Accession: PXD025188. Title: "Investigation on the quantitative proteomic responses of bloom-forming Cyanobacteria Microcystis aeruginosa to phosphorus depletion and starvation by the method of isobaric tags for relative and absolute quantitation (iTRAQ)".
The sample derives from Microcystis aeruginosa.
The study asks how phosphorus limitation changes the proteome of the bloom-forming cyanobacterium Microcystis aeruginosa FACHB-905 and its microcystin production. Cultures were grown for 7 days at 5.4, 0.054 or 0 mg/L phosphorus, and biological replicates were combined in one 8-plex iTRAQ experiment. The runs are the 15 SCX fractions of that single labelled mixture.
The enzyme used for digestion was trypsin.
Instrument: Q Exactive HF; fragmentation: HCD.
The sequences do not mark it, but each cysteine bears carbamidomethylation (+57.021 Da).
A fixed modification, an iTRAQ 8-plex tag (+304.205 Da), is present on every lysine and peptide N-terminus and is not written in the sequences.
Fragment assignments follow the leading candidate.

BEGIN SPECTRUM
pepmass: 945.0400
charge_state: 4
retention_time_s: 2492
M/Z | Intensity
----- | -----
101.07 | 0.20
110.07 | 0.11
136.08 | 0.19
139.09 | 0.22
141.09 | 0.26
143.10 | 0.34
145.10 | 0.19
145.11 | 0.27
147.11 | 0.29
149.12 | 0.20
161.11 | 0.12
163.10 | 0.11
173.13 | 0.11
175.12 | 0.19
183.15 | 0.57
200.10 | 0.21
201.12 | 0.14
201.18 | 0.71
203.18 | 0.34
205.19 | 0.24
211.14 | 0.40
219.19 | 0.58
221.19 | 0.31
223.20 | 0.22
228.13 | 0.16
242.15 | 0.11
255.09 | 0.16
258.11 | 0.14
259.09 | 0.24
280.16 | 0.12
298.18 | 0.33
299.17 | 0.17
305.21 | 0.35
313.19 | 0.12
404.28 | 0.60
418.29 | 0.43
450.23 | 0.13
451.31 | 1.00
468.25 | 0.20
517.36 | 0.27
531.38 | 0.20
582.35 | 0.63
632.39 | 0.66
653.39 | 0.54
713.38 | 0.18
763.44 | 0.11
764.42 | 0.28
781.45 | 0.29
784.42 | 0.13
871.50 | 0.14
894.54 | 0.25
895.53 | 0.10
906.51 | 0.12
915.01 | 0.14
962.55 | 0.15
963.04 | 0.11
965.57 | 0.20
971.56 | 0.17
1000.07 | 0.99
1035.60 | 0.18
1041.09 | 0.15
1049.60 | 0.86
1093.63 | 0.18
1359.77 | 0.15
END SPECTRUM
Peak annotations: 451.31 y1, 582.35 y2, 653.39 y3, 781.45 y4, 894.54 y5, 965.57 y6, 1093.63 y7, 404.28 b1, 517.36 b2, 632.39 b3, 871.50 b10^2+, 915.01 b11^2+, 971.56 b12^2+, 1000.07 b13^2+, 1049.60 b14^2+, 763.44 y4-18, 764.42 y4-17, 962.55 b12-18^2+, 963.04 b12-17^2+, 1041.09 b14-17^2+, 173.13 internal SL-28, 183.15 internal PI-28, 200.10 internal QA, 201.12 internal SL, 211.14 internal PI, 228.13 internal VQ, 242.15 internal IQ, 280.16 internal PIS-18, 298.18 internal PIS, 313.19 internal QAI, 101.07 Imm-Q, 136.08 Imm-Y, 305.21 whole tag
Call: VLN(deam)GLKETYNSLGVPISSTVQAIQAMK isolated at M+2
Reliability: 0.90
Next best: none
Modified residues: deamidation on N3 | Backbone bonds with an ion: 15 of 26 | Species: Microcystis aeruginosa